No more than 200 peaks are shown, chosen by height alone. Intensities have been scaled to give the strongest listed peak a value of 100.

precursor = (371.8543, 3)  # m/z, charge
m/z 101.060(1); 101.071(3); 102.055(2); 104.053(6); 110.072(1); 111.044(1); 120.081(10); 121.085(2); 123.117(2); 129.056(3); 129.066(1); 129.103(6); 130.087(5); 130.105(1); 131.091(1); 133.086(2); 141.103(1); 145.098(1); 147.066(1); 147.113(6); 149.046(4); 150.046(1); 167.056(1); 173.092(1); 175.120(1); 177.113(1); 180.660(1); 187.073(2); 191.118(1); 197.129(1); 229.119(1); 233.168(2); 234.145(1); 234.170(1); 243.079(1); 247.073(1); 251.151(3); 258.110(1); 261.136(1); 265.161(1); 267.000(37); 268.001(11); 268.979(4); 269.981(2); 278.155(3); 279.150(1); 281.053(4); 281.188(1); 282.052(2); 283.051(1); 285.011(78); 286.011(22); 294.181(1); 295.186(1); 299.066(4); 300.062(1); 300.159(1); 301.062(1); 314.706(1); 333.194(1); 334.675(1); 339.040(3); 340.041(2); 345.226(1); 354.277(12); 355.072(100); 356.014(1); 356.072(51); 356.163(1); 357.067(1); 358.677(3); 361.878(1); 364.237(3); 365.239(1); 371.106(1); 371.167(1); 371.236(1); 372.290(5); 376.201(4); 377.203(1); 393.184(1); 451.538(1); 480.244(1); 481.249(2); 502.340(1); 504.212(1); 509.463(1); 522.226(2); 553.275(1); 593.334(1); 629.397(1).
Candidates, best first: {"IHLPMEDMK": "90%"}
Modifications: none
Precursor error: +4.7 ppm
Intensity explained: 9%
Bond coverage: 6 of 8
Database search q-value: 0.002
Protein: Small ribosomal subunit protein uS8m (MRPS8, Q03799)
Species: Saccharomyces cerevisiae
Peaks accounted for:
102.06: Imm-E
104.05: Imm-M
110.07: Imm-H
129.10: y1-H2O
130.09: y1-NH3
130.11: y1-H2O 13C
131.09: y1-NH3 13C
147.11: y1
251.15: b2
278.16: y2
364.24: b3
365.24: b3 13C
393.18: y3
504.21: y4-H2O
522.23: y4

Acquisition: The origin of the sample is Saccharomyces cerevisiae. Percoll-gradient purified mitochondria from YPGlyA-grown cells, guanidine lysis, acetone precipitation, tryptic digestion; Evosep One with Orbitrap Exploris 480, DDA positive mode; searches include phosphoadenosine (HKSTY) and phosphorylation variable modifications. The sample: material: mitochondria; genotype: fmp40 deletion; method: Orbitrap Exploris 480, DDA positive mode. The protease here was trypsin. Spectra were acquired by HCD fragmentation.